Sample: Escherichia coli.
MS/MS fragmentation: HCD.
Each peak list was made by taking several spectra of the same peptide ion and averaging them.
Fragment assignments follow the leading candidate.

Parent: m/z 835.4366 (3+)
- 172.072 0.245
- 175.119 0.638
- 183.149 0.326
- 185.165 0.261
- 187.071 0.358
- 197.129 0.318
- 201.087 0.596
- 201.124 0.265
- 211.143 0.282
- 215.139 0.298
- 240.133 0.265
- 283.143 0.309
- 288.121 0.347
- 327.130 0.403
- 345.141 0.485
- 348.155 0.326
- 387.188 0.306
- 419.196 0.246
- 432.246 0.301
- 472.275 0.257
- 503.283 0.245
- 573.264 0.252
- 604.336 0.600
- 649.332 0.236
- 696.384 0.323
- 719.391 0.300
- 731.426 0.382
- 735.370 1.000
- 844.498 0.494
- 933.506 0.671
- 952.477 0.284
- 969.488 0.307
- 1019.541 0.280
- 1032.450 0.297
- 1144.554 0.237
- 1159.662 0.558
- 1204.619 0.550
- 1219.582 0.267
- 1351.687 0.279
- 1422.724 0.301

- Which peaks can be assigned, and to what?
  {"735.370": "y7", "933.506": "y9", "604.336": "y6", "1204.619": "y11", "345.141": "b4", "327.130": "b4-H2O", "187.071": "b2", "288.121": "b3", "197.129": "internal PV", "969.488": "b10", "387.188": "internal TGID", "432.246": "y4", "1422.724": "y13", "1351.687": "y12", "201.124": "internal SL", "573.264": "b6", "419.196": "internal FDK(+27.99)", "503.283": "y5"}

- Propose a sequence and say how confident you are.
  DATGIDPVSLIAFDK(+27.99)VVMTADAVK
Estimated probability: 99%

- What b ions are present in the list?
  b2, b3, b4, b6 and b10.

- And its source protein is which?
  Large ribosomal subunit protein uL4 (rplD, P60723), residues 171 to 194.

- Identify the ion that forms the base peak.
  Identity of m/z 735.370: y7 - the last 7 residues (MTADAVK), charge 1+.